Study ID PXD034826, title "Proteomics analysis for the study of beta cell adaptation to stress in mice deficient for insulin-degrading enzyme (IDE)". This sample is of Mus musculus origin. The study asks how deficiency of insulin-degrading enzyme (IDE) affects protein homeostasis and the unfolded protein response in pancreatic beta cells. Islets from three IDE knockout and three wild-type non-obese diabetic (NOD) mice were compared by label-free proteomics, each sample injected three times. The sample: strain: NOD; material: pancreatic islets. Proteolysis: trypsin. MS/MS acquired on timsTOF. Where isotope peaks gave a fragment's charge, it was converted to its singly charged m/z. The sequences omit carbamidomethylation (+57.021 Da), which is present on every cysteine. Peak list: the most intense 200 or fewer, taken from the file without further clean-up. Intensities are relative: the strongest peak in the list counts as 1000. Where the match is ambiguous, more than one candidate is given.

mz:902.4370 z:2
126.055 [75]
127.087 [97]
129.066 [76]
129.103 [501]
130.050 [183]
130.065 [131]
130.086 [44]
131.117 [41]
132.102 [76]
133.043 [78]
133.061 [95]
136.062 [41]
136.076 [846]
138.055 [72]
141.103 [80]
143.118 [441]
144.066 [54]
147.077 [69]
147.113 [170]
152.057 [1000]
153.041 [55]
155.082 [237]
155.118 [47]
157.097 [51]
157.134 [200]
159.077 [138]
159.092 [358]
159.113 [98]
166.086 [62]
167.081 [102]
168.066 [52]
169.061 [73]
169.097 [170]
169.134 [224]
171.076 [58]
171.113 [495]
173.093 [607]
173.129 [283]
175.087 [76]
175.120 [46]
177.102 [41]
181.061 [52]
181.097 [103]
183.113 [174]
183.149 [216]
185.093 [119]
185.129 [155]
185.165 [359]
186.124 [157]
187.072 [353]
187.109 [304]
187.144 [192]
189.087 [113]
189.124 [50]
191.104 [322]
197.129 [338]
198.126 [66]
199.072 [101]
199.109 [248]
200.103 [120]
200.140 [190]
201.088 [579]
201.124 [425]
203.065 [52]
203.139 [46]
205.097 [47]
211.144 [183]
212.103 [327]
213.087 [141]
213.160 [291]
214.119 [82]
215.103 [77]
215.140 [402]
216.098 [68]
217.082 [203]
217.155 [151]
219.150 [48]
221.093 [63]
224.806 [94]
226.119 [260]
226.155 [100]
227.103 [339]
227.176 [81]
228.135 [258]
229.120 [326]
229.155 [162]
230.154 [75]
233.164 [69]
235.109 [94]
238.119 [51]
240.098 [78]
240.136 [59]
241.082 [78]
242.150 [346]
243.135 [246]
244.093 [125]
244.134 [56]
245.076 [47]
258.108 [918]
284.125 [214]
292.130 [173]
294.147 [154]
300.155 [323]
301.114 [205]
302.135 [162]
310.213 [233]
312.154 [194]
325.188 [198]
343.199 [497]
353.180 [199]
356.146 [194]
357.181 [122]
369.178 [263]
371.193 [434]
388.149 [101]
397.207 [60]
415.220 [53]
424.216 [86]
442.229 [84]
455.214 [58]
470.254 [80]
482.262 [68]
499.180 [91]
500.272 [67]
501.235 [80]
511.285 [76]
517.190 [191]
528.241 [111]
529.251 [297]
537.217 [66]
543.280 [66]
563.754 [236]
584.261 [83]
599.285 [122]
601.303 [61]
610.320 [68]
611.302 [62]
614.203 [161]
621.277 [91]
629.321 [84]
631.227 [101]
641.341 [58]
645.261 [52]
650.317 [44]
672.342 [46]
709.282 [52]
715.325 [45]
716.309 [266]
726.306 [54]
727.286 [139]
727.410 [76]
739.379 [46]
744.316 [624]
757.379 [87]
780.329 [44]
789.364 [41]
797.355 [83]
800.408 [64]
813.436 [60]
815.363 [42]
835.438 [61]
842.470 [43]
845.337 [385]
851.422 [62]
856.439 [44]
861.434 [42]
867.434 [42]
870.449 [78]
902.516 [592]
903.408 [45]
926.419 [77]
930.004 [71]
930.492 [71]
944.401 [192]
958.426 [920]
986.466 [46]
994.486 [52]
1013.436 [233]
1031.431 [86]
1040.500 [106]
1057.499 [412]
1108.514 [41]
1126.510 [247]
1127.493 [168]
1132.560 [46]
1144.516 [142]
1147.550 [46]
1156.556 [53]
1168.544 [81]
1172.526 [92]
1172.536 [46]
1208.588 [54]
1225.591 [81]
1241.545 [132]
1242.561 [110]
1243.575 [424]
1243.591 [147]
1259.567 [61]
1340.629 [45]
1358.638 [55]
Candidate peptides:
1. DTNGENIAESLVAEGLAT (confident, 99%)
Elemental formula: C74H122N20O32
Calculated monoisotopic mass: 1802.8534 Da
Mass error: +3.3 ppm
Intensity explained: 16%
Cleavages seen: 11 of 17
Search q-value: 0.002
Residues the ladder does not order: D1-T2, N3-G4, A13-L16, A17-T18
Identified fragments:
- 744.316: b(7)
- 173.093: y(2)-18
- 343.199: y(4)-18
- 1243.575: b(12)
- 191.104: y(2)
- 1126.510: b(11)-18
- 1013.436: b(10)-18
- 217.082: b(2)
- 944.401: b(9)
- 517.190: b(5)
- 1127.493: b(11)-17
- 614.203: b(6)-17
- 1144.516: b(11)
- 727.286: b(7)-17
- 189.087: a(2)
- 631.227: b(6)
- 199.072: b(2)-18
- 388.149: b(4)
- 499.180: b(5)-18
- 1031.431: b(10)
- 797.355: b(8)-18
- 1225.591: b(12)-18
- 543.280: y(6)-18
- 726.306: b(7)-18
- 842.470: y(9)-18
- 815.363: b(8)